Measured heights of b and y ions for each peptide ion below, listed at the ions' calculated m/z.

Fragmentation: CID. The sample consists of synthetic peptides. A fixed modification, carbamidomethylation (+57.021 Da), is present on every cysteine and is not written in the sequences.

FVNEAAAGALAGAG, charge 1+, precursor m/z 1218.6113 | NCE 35
m/z 1143.579 intensité 100 "b13+"
m/z 1015.521 intensité 47 "b11+"
m/z 944.484 intensité 26 "b10+"
m/z 1072.542 intensité 23 "b12+"
m/z 831.400 intensité 11 "b9+"
m/z 587.315 intensité 2 "y8+"
m/z 658.352 intensité 2 "y9+"
m/z 703.341 intensité 2 "b7+"
m/z 760.362 intensité 2 "b8+"

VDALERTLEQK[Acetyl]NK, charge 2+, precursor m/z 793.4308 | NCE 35
m/z 686.383 intensité 100 "y11++"
m/z 1027.542 intensité 30 "b9+"
m/z 1155.600 intensité 15 "b10+"
m/z 1325.706 intensité 13 "b11+"
m/z 559.320 intensité 11 "y4+"
m/z 898.499 intensité 11 "b8+"
m/z 785.415 intensité 8 "b7+"
m/z 684.367 intensité 6 "b6+"
m/z 1439.749 intensité 6 "b12+"
m/z 431.261 intensité 5 "y3+"
m/z 688.362 intensité 5 "y5+"
m/z 529.801 intensité 4 "y8++"
m/z 743.897 intensité 4 "y12++"
m/z 902.494 intensité 4 "y7+"
m/z 1058.595 intensité 4 "y8+"
m/z 261.156 intensité 3 "y2+"
m/z 286.140 intensité 3 "b3+"
m/z 663.357 intensité 3 "b11++"
m/z 1187.638 intensité 2 "y9+"
m/z 650.865 intensité 1 "y10++"
m/z 720.378 intensité 1 "b12++"
m/z 801.446 intensité 1 "y6+"

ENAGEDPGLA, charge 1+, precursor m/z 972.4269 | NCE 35
m/z 883.379 intensité 100 "b9+"
m/z 616.221 intensité 34 "b6+"
m/z 357.213 intensité 31 "y4+"
m/z 729.341 intensité 13 "y8+"
m/z 472.240 intensité 12 "y5+"
m/z 770.295 intensité 7 "b8+"
m/z 658.304 intensité 5 "y7+"
m/z 501.194 intensité 1 "b5+"

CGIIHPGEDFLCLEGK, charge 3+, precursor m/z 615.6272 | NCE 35
m/z 632.798 intensité 100 "y11++"
m/z 757.869 intensité 50 "y13++"
m/z 606.292 intensité 37 "y5+"
m/z 581.286 intensité 35 "b5+"
m/z 814.411 intensité 34 "y14++"
m/z 842.922 intensité 25 "y15++"
m/z 331.143 intensité 20 "b3+"
m/z 719.376 intensité 20 "y6+"
m/z 701.327 intensité 15 "y12++"
m/z 563.753 intensité 13 "b10++"
m/z 1264.588 intensité 13 "y11+"
m/z 866.444 intensité 12 "y7+"
m/z 490.219 intensité 9 "b9++"
m/z 446.261 intensité 8 "y4+"
m/z 821.374 intensité 8 "b14++"
m/z 981.471 intensité 7 "y8+"
m/z 204.134 intensité 5 "y2+"
m/z 1110.514 intensité 5 "y9+"
m/z 218.059 intensité 4 "b2+"
m/z 303.649 intensité 4 "y5++"
m/z 700.310 intensité 4 "b12++"
m/z 333.177 intensité 3 "y3+"
m/z 360.191 intensité 3 "y6++"
m/z 432.705 intensité 3 "b8++"
m/z 433.726 intensité 3 "y7++"
m/z 444.228 intensité 3 "b4+"
m/z 555.760 intensité 3 "y9++"
m/z 979.430 intensité 3 "b9+"
m/z 1126.499 intensité 3 "b10+"
m/z 1167.535 intensité 3 "y10+"
m/z 291.147 intensité 2 "b5++"
m/z 491.239 intensité 2 "y8++"
m/z 584.271 intensité 2 "y10++"
m/z 756.852 intensité 2 "b13++"
m/z 849.884 intensité 2 "b15++"
m/z 864.403 intensité 2 "b8+"
m/z 1239.583 intensité 2 "b11+"
m/z 368.184 intensité 1 "b7++"

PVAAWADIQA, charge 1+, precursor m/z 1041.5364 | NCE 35
m/z 824.430 intensité 100 "b8+"
m/z 952.489 intensité 85 "b9+"
m/z 711.346 intensité 63 "b7+"
m/z 596.319 intensité 20 "b6+"
m/z 525.282 intensité 16 "b5+"
m/z 703.341 intensité 10 "y6+"
m/z 339.203 intensité 5 "b4+"
m/z 774.378 intensité 5 "y7+"
m/z 845.415 intensité 3 "y8+"
m/z 517.262 intensité 1 "y5+"